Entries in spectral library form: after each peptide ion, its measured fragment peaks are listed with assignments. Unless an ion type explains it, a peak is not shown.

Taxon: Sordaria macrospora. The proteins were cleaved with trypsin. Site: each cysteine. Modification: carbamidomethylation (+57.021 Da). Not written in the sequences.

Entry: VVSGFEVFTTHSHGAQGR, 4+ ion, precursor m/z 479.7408
{145.060, 4} = int. SG
{159.113, 4} = int. VS-CO
{171.149, 84} = a2
{175.119, 4} = y1
{177.102, 14} = int. GF-CO
{187.107, 4} = int. VS
{199.144, 23} = b2
{201.123, 8} = int. EV-CO
{205.097, 10} = int. GF
{221.128, 4} = int. FT-CO
{225.097, 5} = int. HS
{229.118, 4} = int. EV
{231.111, 3} = int. FT-H2O
{232.140, 5} = y2
{239.113, 4} = int. TH
{249.122, 11} = int. FT
{277.118, 21} = int. FE
{292.128, 21} = int. SGF
{334.141, 8} = int. GFE
{360.198, 5} = y3
{376.188, 3} = int. FEV
{421.171, 14} = int. SGFE
{431.234, 4} = y4
{488.257, 31} = y5
{619.309, 5} = b6
{625.317, 43} = y6
{694.328, 5} = y7-H2O
{705.335, 7} = y13-NH3++
{712.347, 68} = y7
{849.405, 55} = y8
{932.442, 9} = y9-H2O
{950.450, 49} = y9
{1033.483, 12} = y10-H2O
{1051.501, 58} = y10
{1180.559, 20} = y11-H2O
{1198.556, 100} = y11
{1279.619, 8} = y12-H2O
{1297.638, 60} = y12
{1408.659, 17} = y13-H2O
{1426.685, 40} = y13
{1573.752, 14} = y14
{1630.758, 4} = y15
{1717.792, 7} = y16
Certainty: 99%

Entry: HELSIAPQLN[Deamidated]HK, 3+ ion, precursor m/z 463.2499
{129.102, 24} = y1-H2O
{130.086, 11} = y1-NH3
{147.113, 17} = y1
{173.128, 12} = int. LS-CO
{198.123, 5} = int. PQ-CO
{201.123, 7} = int. LS
{225.098, 9} = int. N[Deamidated]H-CO
{226.118, 46} = int. PQ
{239.113, 10} = a2
{249.097, 13} = b2-H2O
{253.093, 11} = int. N[Deamidated]H
{266.161, 37} = y2-H2O
{267.108, 56} = b2
{284.171, 100} = y2
{339.201, 7} = int. PQL
{362.182, 32} = b3-H2O
{366.176, 13} = int. LN[Deamidated]H
{369.201, 56} = y6++
{380.191, 34} = b3
{381.187, 10} = y3-H2O
{399.200, 22} = y3
{449.213, 78} = b4-H2O
{454.230, 36} = int. PQLN[Deamidated]
{467.224, 90} = b4
{494.273, 24} = y4-H2O
{512.284, 29} = y4
{552.315, 21} = y10-H2O++
{562.297, 95} = b5-H2O
{580.308, 68} = b5
{591.283, 26} = int. PQLN[Deamidated]H
{633.331, 17} = b6-H2O
{640.338, 14} = y5
{651.345, 68} = b6
{737.391, 63} = y6
Certainty: 99%

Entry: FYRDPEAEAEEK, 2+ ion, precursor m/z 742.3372
{102.055, 22} = Imm-E
{120.080, 8} = Imm-F
{129.102, 73} = y1-H2O
{130.086, 34} = y1-NH3
{136.075, 8} = Imm-Y
{147.113, 54} = y1
{201.086, 8} = int. EA
{258.145, 46} = y2-H2O
{276.155, 39} = y2
{283.141, 10} = a2
{387.185, 21} = y3-H2O
{405.197, 7} = y3
{476.231, 34} = y4
{504.721, 7} = b8++
{582.263, 60} = b4
{605.275, 8} = y5
{676.302, 9} = y6
{733.830, 8} = precursor-NH3++
{808.353, 24} = b6
{879.413, 13} = b7
{902.400, 40} = y8
{1008.442, 83} = b8
{1079.476, 53} = b9
{1180.519, 26} = a10
{1208.520, 100} = b10
{1337.567, 52} = b11
Certainty: 99%